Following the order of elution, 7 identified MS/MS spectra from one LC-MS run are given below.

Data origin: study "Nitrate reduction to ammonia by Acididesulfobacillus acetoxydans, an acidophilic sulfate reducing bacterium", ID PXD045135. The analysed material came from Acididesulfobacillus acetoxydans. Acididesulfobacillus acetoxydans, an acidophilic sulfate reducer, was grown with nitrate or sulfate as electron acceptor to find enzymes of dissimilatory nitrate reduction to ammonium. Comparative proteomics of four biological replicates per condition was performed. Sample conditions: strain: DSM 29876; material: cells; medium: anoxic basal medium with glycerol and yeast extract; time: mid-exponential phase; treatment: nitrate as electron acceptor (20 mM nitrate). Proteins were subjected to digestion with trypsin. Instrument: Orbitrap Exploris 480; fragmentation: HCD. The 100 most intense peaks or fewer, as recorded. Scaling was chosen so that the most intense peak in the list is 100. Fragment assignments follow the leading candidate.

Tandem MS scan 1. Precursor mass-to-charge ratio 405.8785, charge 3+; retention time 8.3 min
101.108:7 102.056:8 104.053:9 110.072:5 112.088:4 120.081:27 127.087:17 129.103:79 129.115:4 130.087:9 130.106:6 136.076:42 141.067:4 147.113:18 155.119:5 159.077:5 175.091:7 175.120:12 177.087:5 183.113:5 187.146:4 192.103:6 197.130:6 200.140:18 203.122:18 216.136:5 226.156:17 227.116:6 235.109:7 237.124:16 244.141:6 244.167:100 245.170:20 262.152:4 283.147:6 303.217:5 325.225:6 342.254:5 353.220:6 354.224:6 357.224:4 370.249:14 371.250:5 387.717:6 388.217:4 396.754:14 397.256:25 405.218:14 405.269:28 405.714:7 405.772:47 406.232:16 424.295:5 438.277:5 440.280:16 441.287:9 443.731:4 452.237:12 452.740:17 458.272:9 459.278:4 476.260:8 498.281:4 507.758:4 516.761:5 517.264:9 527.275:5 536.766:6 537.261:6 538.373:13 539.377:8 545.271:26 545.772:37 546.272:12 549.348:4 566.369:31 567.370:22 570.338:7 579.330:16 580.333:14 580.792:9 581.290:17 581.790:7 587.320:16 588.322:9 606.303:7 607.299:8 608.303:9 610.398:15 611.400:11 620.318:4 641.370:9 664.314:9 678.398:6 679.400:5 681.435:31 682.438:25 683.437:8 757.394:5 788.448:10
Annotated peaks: immonium K 101.108; immonium H 110.072; immonium F 120.081; y1-H2O 129.103; y1-NH3 130.087; y1-H2O isotope 130.106; immonium Y 136.076; y1 147.113; a2 237.124; y8 2+ 476.260; y5 570.338; y6 641.370; y7 788.448
Peptide call: YTYFASHAKK (confidence 90%)
PTMs: none
Intensity explained: 19%
Likely interfering peptide: KAGIPVPK [z=2] - b2 200.140; y2 244.167; b4 370.249; b6 566.369; y6 610.398; y7 681.435

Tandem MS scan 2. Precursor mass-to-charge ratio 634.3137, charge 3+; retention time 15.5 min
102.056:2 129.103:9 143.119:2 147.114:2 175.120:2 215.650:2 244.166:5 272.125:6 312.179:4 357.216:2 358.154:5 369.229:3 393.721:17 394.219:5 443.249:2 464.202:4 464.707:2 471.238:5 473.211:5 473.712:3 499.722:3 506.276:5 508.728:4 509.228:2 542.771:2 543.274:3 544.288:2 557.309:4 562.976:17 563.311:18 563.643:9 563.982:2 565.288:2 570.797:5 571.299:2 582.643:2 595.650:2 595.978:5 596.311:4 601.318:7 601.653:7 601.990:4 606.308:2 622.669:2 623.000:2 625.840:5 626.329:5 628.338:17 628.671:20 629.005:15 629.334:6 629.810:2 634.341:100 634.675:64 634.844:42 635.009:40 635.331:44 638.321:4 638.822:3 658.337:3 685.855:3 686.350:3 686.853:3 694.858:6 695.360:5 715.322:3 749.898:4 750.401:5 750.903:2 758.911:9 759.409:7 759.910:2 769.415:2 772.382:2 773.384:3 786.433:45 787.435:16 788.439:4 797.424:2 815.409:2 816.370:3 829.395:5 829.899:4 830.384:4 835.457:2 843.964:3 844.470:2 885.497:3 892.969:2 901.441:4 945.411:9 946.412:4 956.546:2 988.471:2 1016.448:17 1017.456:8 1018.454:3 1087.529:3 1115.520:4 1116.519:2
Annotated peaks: immonium E 102.056; y1-H2O 129.103; y1 147.114; y2 244.166; y7 2+ 393.721; y7 2+ isotope 394.219; y8 2+ 443.249; b8-H2O 2+ 464.202; b8-H2O 2+ isotope 464.707; b8 2+ 473.211; b8 2+ isotope 473.712; b9-H2O 2+ 499.722; b9 2+ 508.728; b9 2+ isotope 509.228; PGRTM internal 543.274; y16 3+ 595.978; y16 3+ isotope 596.311; y12 2+ 658.337; b6 715.322; y7-NH3 769.415; y7 786.433; y7 isotope 787.435; y7 2nd isotope 788.439; b7 816.370; b15 2+ 829.395; b15 2+ isotope 829.899; y8 885.497; b8 945.411; b8 isotope 946.412; y9 956.546; b9 1016.448; b9 isotope 1017.456; b9 2nd isotope 1018.454; a10 1087.529; b10 1115.520; b10 isotope 1116.519
Peptide call: DWRAGETEAVPGRTMPK (confidence 90%)
PTMs: none
Intensity explained: 27%

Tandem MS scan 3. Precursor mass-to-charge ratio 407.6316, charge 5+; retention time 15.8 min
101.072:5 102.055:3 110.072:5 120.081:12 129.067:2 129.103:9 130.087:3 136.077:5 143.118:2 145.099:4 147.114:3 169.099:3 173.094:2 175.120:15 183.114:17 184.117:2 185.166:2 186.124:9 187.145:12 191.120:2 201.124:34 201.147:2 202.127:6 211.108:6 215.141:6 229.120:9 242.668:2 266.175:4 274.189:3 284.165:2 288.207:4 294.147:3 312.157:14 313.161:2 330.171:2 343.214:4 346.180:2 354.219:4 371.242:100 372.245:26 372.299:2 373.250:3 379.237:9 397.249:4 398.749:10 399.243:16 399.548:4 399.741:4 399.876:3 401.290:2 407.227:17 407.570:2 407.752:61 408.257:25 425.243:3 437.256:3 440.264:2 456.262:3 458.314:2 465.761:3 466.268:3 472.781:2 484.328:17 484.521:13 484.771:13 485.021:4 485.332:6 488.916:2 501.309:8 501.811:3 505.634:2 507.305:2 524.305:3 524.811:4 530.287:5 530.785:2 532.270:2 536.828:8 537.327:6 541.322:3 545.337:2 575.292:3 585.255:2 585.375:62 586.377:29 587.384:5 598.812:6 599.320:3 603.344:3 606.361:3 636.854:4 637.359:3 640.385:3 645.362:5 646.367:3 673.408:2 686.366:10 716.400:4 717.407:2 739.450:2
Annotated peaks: immonium E 102.055; immonium H 110.072; y1 175.120; a2 185.166; y4 2+ 266.175; y10 3+ 399.548; y7 2+ 437.256; y8 2+ 465.761; y8 2+ isotope 466.268; y9 2+ 530.287; y9 2+ isotope 530.785; b5 541.322; y10 2+ 598.812; b6 640.385; b13-NH3 2+ 686.366; b7 739.450
Peptide call: VIRDGVVVHEGNIDSLRR (confidence 90%)
PTMs: none
Intensity explained: 9%
Likely interfering peptide: EVTLPVR [z=2] - b2 229.120; y2 274.189; b3 330.171; y3 371.242; y4 484.328; y5 585.375

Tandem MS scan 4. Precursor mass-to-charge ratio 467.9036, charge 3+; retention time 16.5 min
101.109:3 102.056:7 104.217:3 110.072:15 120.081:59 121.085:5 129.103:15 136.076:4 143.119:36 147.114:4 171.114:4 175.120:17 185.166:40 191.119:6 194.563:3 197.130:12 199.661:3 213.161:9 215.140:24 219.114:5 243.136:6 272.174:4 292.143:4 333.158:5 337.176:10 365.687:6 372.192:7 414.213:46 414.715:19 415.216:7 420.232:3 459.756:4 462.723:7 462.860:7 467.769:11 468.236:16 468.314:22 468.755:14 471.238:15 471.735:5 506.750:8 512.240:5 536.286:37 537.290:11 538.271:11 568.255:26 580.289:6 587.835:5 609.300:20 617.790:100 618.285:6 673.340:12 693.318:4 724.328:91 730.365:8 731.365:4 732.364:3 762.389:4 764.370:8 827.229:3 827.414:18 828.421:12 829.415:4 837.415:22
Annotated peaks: a1 102.056; immonium H 110.072; immonium F 120.081; immonium F isotope 121.085; immonium Y 136.076; y1 175.120; a2 215.140; b2 243.136; PGH internal 292.143; FAN internal 333.158; y5 2+ 337.176; y6 2+ 365.687; b3-H2O 372.192; y7 2+ 414.213; y7 2+ isotope 414.715; y7 2+ 2nd isotope 415.216; y8-NH3 2+ 462.723; y8 2+ 471.238; y8 2+ isotope 471.735; y9 2+ 506.750; y4 536.286; y4 isotope 537.290; y10 2+ 580.289; y5 673.340; y6 730.365; y6 isotope 731.365; y6 2nd isotope 732.364; y7 827.414; y7 isotope 828.421
Peptide call: ELFANPGHPYTR (confidence 99%)
PTMs: none
Intensity explained: 42%

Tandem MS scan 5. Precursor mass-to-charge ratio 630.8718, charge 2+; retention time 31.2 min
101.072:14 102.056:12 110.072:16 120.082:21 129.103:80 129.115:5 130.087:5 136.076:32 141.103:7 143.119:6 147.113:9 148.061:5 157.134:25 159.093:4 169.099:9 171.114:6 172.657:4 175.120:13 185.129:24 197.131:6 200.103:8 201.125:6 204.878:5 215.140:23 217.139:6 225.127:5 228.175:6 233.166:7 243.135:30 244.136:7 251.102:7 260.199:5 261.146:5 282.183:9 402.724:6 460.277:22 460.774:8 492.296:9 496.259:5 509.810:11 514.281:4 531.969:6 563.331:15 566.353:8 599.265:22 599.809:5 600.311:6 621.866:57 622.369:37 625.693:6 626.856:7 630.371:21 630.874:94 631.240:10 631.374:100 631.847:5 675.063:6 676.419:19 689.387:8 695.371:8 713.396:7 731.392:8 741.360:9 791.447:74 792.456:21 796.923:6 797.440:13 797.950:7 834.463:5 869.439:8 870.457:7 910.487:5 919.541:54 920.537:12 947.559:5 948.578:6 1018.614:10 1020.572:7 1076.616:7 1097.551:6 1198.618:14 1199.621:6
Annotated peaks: a1 102.056; immonium F 120.082; immonium R 129.115; AV-CO internal 143.119; LA-CO internal 157.134; AV internal 171.114; y1 175.120; LA internal 185.129; a2 215.140; b2-H2O 225.127; b2 243.135; b2 isotope 244.136; y8 2+ 460.277; y8 2+ isotope 460.774; y4 492.296; y9 2+ 509.810; y5 563.331; y10 2+ 566.353; parent-H2O 2+ 621.866; parent-H2O 2+ isotope 622.369; parent 2+ 630.874; parent 2+ isotope 631.374; y6 676.419; y7 791.447; y7 isotope 792.456; y8 919.541; y8 isotope 920.537; y9 1018.614
Peptide call: ELVKDLAAVFR (confidence 99%)
PTMs: none
Intensity explained: 59%

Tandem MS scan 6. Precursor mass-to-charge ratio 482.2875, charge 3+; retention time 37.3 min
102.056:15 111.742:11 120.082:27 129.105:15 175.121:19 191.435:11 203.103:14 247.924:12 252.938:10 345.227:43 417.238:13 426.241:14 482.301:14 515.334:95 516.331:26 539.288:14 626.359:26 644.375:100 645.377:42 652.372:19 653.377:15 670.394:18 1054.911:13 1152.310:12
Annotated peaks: immonium E 102.056; y1 175.121; b2 203.103; y3 345.227; TTTL internal 417.238; y5 515.334; y6-H2O 626.359; y6 644.375; y6 isotope 645.377; b7-H2O 670.394
Peptide call: TTTTLGLIEGLAVR (confidence 90%)
PTMs: none
Intensity explained: 64%

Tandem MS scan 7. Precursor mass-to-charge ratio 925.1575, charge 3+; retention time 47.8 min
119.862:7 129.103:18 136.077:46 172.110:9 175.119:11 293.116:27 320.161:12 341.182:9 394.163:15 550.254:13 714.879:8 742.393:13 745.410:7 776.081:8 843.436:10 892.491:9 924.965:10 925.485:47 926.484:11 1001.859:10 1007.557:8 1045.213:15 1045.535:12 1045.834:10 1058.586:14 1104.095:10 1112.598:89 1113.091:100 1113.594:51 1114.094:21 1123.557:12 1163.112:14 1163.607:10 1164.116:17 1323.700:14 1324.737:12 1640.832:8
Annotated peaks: a2 129.103; immonium Y 136.077; y1 175.119; YE internal 293.116; b3 320.161; YET internal 394.163; b5 550.254; y6 745.410; y14 2+ 843.436; y9 1058.586; y20 2+ 1112.598; y20 2+ isotope 1113.091; y20 2+ 2nd isotope 1113.594; y20 2+ 3rd isotope 1114.094; y21 2+ 1163.112; y21 2+ isotope 1163.607; y21 2+ 2nd isotope 1164.116; y11 1323.700
Peptide call: GVYETPGGTILYQAHQALEQLTLDR (confidence 90%)
PTMs: none
Intensity explained: 68%